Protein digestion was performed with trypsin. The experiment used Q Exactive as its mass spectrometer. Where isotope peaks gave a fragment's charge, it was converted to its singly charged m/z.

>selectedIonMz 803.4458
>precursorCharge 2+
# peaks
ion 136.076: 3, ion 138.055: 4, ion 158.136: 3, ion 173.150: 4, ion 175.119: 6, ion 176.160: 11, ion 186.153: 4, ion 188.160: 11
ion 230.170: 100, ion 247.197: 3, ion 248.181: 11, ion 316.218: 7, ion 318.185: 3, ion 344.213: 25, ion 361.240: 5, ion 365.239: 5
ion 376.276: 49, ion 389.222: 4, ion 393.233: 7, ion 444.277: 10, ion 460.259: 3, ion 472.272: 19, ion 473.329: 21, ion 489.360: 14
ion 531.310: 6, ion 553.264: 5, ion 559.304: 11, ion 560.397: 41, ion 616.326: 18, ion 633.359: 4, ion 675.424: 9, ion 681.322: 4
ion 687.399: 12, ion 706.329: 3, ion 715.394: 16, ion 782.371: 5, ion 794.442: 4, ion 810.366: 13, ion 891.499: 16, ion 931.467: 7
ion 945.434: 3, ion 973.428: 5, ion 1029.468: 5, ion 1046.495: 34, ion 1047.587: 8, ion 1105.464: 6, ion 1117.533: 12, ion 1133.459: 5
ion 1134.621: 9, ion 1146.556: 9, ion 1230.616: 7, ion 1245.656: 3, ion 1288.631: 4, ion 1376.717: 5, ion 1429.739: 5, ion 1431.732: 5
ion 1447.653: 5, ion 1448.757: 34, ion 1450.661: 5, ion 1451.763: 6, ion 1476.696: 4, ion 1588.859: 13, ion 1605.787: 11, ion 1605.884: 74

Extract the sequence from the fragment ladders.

A precursor at m/z 803.4458 with charge 2+ means a neutral mass of 1604.877 Da.

The y ladder begins at 19.018 (water plus a proton) and is read from the C-terminus:
y1 376.276: +357.258 = K(+229.16)
y2 489.360: +113.084 = L/I
y3 560.397: +71.037 = A
y4 675.424: +115.027 = D
y6 891.499: +216.075 = a mass that would fit D + T, or E + S
y 1047.587: +156.088 = a mass that would fit R, or G + V
y 1134.621: +87.034 = S
Mass difference, last y ion to MH+: 471.26 = a mass that would fit N + Q, after taking off the terminal +229.16

b series, read from the N-terminus, beginning at a proton (1.007):
b1 344.213: +343.206 = N with the terminal +229.16
b2 472.272: +128.059 = Q
b3 559.304: +87.032 = S
b4 616.326: +57.022 = G
b5 715.394: +99.068 = V
b7 931.467: +216.073 = a mass that would fit D + T, or E + S
b8 1046.495: +115.028 = D
b9 1117.533: +71.038 = A
b10 1230.616: +113.083 = L/I
Remaining mass between the last b ion and MH+ - H2O: 357.26 = K(+229.16)

Putting the steps together: [TMT6plex]-NQSGV<gap 216.073>DALK[TMT6plex]. This is not a full sequence. L stands for leucine or isoleucine, which have the same mass.

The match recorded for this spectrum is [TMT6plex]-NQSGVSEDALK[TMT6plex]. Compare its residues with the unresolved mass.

216.073: SE, 216.075 by calculation
The peptide's calculated mass is 1604.878 Da.

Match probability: 99%
Peak identities:
tag ion	230.170
a1	316.218
b1	344.213
y1	376.276
a2	444.277
b2	472.272
y2	489.360
a3	531.310
b3	559.304
y3	560.397
b4	616.326
y4	675.424
a5	687.399
b5	715.394
parent-H2O^2	794.442
y6	891.499
b7	931.467
b8-NH3	1029.468
b8	1046.495
y8	1047.587
b9	1117.533
y9	1134.621
b10	1230.616
y10-NH3	1245.656
parent	1605.884